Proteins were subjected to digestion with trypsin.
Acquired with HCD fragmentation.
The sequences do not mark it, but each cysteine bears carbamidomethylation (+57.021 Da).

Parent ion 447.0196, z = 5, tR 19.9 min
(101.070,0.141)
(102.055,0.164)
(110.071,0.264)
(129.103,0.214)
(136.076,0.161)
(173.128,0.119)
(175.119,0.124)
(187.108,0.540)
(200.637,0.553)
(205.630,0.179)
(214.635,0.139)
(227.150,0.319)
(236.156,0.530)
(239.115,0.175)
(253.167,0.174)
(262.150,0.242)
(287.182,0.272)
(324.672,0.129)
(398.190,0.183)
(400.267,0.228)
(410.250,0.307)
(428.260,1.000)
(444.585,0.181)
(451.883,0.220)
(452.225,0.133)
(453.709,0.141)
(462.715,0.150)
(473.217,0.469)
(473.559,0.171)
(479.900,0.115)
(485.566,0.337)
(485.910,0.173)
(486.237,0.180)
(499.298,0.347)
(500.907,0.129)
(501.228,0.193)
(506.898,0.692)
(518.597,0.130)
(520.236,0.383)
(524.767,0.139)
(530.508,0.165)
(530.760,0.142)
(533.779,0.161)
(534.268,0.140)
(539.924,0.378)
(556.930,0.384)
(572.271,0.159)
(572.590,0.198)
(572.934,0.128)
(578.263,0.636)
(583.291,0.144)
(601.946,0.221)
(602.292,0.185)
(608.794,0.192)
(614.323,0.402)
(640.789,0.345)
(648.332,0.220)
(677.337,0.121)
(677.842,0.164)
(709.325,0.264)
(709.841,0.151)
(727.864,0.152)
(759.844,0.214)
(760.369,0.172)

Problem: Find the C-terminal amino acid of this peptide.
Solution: R = arginine.

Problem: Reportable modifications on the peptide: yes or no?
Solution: Yes, as follows: oxidation on M14.

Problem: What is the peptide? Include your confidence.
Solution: LRGTADVTHDLQEM[Oxidation]KEESR (99%)

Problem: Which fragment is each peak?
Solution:
428.260: b4
506.898: y12 3+
578.263: y14 3+
473.217: y11 3+
614.323: b6
520.236: y4
539.924: y13 3+
499.298: b5
640.789: y10 2+
410.250: b4-H2O
110.071: imm. H
709.325: y11 2+
262.150: y2
400.267: a4
601.946: y15 3+
648.332: y5
759.844: y12 2+
608.794: y10-CH4SO 2+
398.190: y6 2+
205.630: b4-H2O 2+
239.115: int(TH)
253.167: b2-NH3
102.055: imm. E
709.841: b13-H2O 2+
462.715: y7 2+
453.709: y7-H2O 2+
101.070: imm. Q
524.767: b10-H2O 2+
214.635: b4 2+
324.672: y5 2+
175.119: y1

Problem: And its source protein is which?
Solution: Solute carrier family 2, facilitated glucose transporter member 1 (SLC2A1, P11166), residues 231 to 249.

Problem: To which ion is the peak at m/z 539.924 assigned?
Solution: Ion: y13 3+. m/z: 539.924. Corresponds to the last 13 residues (VTHDLQEMKEESR), charge 3+.